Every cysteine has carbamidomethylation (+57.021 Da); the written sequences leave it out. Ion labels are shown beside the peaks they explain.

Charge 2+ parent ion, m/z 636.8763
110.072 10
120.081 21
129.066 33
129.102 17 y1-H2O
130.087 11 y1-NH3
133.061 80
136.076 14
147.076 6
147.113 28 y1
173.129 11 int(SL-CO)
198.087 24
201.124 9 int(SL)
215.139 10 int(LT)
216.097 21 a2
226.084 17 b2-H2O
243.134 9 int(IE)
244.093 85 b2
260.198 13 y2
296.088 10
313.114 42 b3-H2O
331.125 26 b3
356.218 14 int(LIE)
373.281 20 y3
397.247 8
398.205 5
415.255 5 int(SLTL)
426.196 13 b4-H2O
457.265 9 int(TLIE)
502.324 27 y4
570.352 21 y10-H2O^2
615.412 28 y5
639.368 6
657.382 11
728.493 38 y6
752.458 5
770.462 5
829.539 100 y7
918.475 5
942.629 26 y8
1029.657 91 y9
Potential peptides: {"N[Deamidated]QSLTLIELLK": "85%", "NQ[Deamidated]SLTLIELLK": "15%"}
Modifications: deamidation on N1 | Elemental formula: C57H101N13O19 | Calculated monoisotopic mass: 1271.7337 Da | Precursor mass error: +3.4 ppm | Taxon: Homo sapiens | Precursor neutral mass: 1271.738 Da

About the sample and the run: Taxonomy: Homo sapiens. Sample details: strain: U2OS; treatment: hydroxyurea; time: 24 h; extract: His10-SUMO-2 conjugate purification (denaturing). Protease used: trypsin. Fragmentation was carried out by HCD.